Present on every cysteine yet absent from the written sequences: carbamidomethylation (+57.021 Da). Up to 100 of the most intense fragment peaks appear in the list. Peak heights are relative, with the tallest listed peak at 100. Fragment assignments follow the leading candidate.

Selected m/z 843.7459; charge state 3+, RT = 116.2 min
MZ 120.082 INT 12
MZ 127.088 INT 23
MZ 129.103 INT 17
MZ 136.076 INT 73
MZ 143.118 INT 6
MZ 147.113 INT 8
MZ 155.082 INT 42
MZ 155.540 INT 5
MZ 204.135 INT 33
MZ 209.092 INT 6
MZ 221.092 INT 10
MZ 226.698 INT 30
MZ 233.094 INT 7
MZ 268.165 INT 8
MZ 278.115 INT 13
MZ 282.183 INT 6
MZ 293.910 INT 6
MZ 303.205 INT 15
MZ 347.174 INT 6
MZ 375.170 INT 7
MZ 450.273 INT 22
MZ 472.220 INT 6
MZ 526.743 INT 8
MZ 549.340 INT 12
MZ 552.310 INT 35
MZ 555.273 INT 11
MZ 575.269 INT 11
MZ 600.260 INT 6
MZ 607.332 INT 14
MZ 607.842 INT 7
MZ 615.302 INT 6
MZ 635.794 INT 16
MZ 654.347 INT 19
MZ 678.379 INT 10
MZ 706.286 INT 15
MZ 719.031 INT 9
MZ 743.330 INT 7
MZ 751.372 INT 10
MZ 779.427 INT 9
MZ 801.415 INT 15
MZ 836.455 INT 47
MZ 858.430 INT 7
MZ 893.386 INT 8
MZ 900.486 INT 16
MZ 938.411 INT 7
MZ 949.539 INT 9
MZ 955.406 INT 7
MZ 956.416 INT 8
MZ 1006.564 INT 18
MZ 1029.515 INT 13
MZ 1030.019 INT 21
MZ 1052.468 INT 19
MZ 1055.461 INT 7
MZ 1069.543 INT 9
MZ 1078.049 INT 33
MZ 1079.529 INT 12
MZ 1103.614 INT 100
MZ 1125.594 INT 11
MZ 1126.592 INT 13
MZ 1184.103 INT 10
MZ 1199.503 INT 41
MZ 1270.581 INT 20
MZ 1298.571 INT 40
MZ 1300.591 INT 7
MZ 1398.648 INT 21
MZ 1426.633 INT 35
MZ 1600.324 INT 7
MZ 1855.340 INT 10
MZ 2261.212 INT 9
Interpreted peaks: [(120.082, "F immonium"), (127.088, "GP-CO internal"), (129.103, "y1-H2O"), (136.076, "Y immonium"), (147.113, "y1"), (155.082, "GP internal"), (204.135, "y2"), (221.092, "b2"), (268.165, "PGI internal"), (278.115, "b3"), (303.205, "y3"), (347.174, "a4"), (375.170, "b4"), (450.273, "y4"), (472.220, "b5"), (549.340, "y5"), (552.310, "y11(2+)"), (607.332, "y12-H2O(2+)"), (678.379, "y6"), (706.286, "b7"), (779.427, "y7"), (836.455, "y8"), (949.539, "y9"), (1006.564, "y10"), (1029.515, "y20(2+)"), (1030.019, "y20(2+) isotope"), (1078.049, "y21(2+)"), (1103.614, "y11"), (1199.503, "b12"), (1270.581, "a13"), (1298.571, "b13"), (1426.633, "b14")]
Candidate: YGGPPPDSVYSGVQPGIGTEVFVGK with a sodium ion in place of a proton (+21.982 Da); the site is not settled
Probability correct: 90%
From protein: Heterogeneous nuclear ribonucleoprotein R (HNRNPR, O43390)
Taxon: Homo sapiens

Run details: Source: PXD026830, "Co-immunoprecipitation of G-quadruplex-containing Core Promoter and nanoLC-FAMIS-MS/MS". Sampled organism(s): Homo sapiens. The study asks how G-quadruplex structures in core promoter DNA influence transcription by identifying nuclear proteins that bind a biotin-labeled G4-forming core promoter DNA. Pull-downs with HEK293T nuclear extract were done with or without the G4-stabilizing ligand TMPyP4 (20 µM). The peptides come from proteins digested with trypsin. The spectra come from Orbitrap Exploris 480, and fragmentation was by HCD.